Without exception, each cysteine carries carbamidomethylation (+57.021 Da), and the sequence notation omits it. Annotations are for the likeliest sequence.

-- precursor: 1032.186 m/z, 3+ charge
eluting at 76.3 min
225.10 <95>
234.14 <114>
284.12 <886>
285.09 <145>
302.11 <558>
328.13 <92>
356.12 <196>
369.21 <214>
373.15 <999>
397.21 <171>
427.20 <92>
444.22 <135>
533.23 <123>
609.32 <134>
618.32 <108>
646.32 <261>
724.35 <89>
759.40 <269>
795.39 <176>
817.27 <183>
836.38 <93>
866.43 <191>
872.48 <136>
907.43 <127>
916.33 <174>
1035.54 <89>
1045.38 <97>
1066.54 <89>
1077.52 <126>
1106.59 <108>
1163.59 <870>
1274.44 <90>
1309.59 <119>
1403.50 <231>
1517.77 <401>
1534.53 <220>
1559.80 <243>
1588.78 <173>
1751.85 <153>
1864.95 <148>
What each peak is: 836.38 = y7; 907.43 = y8; 1077.52 = y10; 1517.77 = y14; 1588.78 = y15; 1751.85 = y16; 1864.95 = y17; 302.11 = b2; 373.15 = b3; 646.32 = y5-H2O; 1559.80 = b15-H2O
ID: WDAVPGASGYLILYAPLTEGLAGDEKEMK, probable
PTMs: none
Formula: C141H216N32O44S
Protein: Collagen alpha-1(XIV) chain (COL14A1, Q05707)
Species: Homo sapiens
Stretches of unproven order: W1-D2, V4-I12, P16-E19, G20-L21, G23-K29

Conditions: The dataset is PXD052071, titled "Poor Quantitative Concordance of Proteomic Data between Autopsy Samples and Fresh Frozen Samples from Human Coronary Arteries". Origin (species): Homo sapiens. Experimental condition: material: left anterior descending coronary artery, proximal segment. Enzyme: trypsin. Peptides were fragmented with HCD and the spectra were recorded on Q Exactive HF.